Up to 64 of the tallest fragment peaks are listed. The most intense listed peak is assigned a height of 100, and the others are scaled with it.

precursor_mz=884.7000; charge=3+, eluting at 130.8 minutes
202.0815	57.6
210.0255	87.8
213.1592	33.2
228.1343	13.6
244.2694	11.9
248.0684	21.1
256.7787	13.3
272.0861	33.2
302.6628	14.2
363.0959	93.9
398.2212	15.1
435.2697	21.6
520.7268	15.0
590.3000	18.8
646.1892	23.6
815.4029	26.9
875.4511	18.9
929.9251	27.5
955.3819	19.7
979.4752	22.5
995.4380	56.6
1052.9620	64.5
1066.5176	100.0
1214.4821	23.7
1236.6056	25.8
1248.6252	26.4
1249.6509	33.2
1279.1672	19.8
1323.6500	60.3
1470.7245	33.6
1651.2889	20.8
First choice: SC[+57.0215]DWNMDDSAFSGISEDGKDFIR
Chance of being right: 99%
Close rivals: none close
Modifications: carbamidomethylation on C2
Molecular formula: C111H162N30O42S2
Calculated mass: 2651.0904 Da
Precursor mass error: -4.6 ppm
Share of listed intensity explained: 48%
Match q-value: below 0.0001
Source protein: Twitchin (unc-22, Q23551)
Location: 6472-6494
Protein's organism: Caenorhabditis elegans
Measured neutral mass: 2651.078 Da
Assignments: {"248.0684": "b2", "363.0959": "b3", "435.2697": "y3", "590.3000": "y10(2+)", "646.1892": "b5-17", "929.9251": "y17(2+)", "979.4752": "y8", "995.4380": "y18(2+)", "1066.5176": "y9", "1236.6056": "y11", "1323.6500": "y12", "1470.7245": "y13"}

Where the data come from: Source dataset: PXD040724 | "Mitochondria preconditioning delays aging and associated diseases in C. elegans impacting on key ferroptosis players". Source organism: Caenorhabditis elegans. Sample details: material: whole worms; extract: tryptic digest of worm lysate. The digesting enzyme was trypsin. Instrument: Q Exactive.